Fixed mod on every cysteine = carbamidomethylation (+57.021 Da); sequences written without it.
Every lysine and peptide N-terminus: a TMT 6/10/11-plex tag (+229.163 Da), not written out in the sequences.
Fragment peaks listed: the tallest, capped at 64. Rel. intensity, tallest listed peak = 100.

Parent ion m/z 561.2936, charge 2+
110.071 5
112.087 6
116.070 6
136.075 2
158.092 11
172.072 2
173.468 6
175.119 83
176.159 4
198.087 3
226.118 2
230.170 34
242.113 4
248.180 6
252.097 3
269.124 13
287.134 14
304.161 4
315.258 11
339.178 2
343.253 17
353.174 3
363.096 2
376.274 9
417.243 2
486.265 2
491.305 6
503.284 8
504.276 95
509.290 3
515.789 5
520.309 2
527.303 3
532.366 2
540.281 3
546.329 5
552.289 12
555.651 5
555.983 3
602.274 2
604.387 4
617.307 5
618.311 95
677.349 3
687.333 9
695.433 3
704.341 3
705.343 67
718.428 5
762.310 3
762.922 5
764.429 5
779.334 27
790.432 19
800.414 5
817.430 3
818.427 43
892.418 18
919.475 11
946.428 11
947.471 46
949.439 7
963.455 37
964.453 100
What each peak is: 504.276 (y4), 618.311 (b3), 175.119 (y1), 705.343 (b4), 947.471 (b6), 818.427 (b5), 230.170 (cleaved tag), 779.334 (y6), 790.432 (a5), 343.253 (b1), 287.134 (y2-NH3), 552.289 (precursor-H2O++), 919.475 (a6), 315.258 (a1), 158.092 (y1-NH3), 687.333 (b4-H2O), 503.284 (b2), 112.087 (immonium R-NH3), 800.414 (b5-H2O), 304.161 (y2), 762.310 (y6-NH3), 677.349 (a4), 363.096 (internal CDS), 602.274 (y5-NH3), 486.265 (y4-H2O), 417.243 (y3)
Candidates:
1. LCDSIER: secure
Formula: C43[13C]4H81N12[15N]O16S
Calculated mass: 1120.5749 Da
Precursor error: -2.1 ppm
Explained intensity: 67%
Source protein: Uncharacterized protein (CTHT_0067880, G0SGX2)
Location: 337-343
Taxon: Chaetomium thermophilum
Measured neutral mass: 1120.573 Da
Order not fixed by the main ion series: none

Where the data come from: Material from Thermochaetoides thermophila was analysed. The sample: strain: CGMCC 3.17990; material: mycelium; medium: CCM medium; time: 3 days growth; temperature: 30, 50 and 55 °C mixed in one TMT set; fraction: 7. Protease for the digest: trypsin. Data were collected with HCD fragmentation on Q Exactive Plus.